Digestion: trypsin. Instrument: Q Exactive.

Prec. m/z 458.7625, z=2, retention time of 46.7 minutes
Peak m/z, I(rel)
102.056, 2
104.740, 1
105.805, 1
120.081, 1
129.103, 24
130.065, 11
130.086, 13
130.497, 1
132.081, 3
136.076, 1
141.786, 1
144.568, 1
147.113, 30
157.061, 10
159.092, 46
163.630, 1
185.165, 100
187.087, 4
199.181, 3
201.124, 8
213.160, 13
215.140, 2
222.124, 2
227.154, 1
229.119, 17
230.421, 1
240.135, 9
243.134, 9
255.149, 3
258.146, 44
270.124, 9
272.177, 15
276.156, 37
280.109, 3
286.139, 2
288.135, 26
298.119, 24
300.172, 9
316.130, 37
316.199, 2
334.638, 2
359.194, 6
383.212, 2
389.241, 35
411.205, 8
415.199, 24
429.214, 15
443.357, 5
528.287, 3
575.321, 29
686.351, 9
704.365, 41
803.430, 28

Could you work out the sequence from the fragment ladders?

The precursor ion (m/z 458.7625, charge 2+) has a neutral mass of 915.510 Da.

y series (read from the C-terminus; start 19.018, water plus a proton):
y1 147.113: +128.095 = K
y2 276.156: +129.043 = E
y3 389.241: +113.085 = L/I
y4 575.321: +186.080 = W
y5 704.365: +129.044 = E
y6 803.430: +99.065 = V
Remaining mass between the last y ion and MH+: 113.09 = L/I

b series read N-terminus first; origin at a proton (1.007):
b2 213.160: +212.153 = a gap that may be L/I + V (this step gives no order)
b4 528.287: +315.127 = a gap that may be E + W (this step gives no order)
Whole peptide (MH+, less water) minus the last b ion: 370.22 = an unresolved gap

Matched peptide: IVEWLEK. Calculated mass: 915.507 Da. The steps do not tell L from I, so the letters chosen there are not shown by the ladders.

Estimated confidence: very high
Identified fragments:
mz,ion
102.06,Imm-E
129.10,y1-H2O
130.09,y1-NH3
147.11,y1
159.09,Imm-W
185.17,a2
201.12,internal-VE-CO
213.16,b2
215.14,internal-LE-CO
229.12,internal-VE
243.13,internal-LE
258.15,y2-H2O
272.18,internal-WL-CO
276.16,y2
288.14,internal-EW-CO
298.12,internal-EW-H2O
300.17,internal-WL
316.13,internal-EW
389.24,y3
411.21,internal-EWL-H2O
415.20,internal-VEW
429.21,internal-EWL
528.29,b4
575.32,y4
686.35,y5-H2O
704.37,y5
803.43,y6